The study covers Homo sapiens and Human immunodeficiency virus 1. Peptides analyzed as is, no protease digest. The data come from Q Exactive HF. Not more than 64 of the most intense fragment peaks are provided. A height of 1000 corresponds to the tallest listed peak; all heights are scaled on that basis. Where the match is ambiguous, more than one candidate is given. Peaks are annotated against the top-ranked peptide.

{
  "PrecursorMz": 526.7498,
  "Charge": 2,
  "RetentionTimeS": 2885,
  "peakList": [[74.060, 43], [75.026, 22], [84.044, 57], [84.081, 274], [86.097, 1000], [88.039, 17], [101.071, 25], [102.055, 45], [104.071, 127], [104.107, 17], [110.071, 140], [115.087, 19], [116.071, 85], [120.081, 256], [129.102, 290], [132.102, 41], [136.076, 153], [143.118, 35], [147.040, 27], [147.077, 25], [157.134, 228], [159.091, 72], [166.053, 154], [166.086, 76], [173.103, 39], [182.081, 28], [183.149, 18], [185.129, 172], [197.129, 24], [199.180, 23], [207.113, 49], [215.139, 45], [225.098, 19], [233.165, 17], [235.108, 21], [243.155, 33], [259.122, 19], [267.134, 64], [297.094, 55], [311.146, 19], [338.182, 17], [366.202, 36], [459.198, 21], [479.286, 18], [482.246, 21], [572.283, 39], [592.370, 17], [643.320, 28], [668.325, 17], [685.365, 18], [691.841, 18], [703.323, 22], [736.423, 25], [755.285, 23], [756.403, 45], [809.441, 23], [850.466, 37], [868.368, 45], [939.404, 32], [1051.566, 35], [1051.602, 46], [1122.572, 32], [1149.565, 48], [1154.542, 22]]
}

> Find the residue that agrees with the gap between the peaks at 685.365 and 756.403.
The step is 71.038; alanine (A) has residue mass 71.037 and matches it.

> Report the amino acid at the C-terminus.
Methionine [M].

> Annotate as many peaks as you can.
166.053 y1 +M[Oxidation]; 297.094 y2 +M; 755.285 y6; 868.368 y7 +I; 939.404 y8 +A; 185.129 b2 +LA; 685.365 b6; 756.403 b7 +A; 102.055 y1-CH4SO; 157.134 a2; 207.113 internal-YA-CO; 225.098 internal-SH; 235.108 internal-YA; 338.182 internal-ISH; 459.198 internal-SHYA; 86.097 imm(L/I); 110.071 imm(H); 136.076 imm(Y)

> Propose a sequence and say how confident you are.
LAISHYAMM[Oxidation]
Assignment confidence: fairly confident, 90%
Runners-up: LAISHYAM[Oxidation]M (doubtful, 10%)
The site of the modification is ambiguous.

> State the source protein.
Tyrosine-protein kinase JAK1 (JAK1, P23458, Homo sapiens), residues 195 to 203.

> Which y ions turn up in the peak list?
y1, y2, y6, y7 and y8.

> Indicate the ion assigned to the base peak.
Peak at m/z 86.097, assigned imm(L/I): the immonium ion of leucine or isoleucine.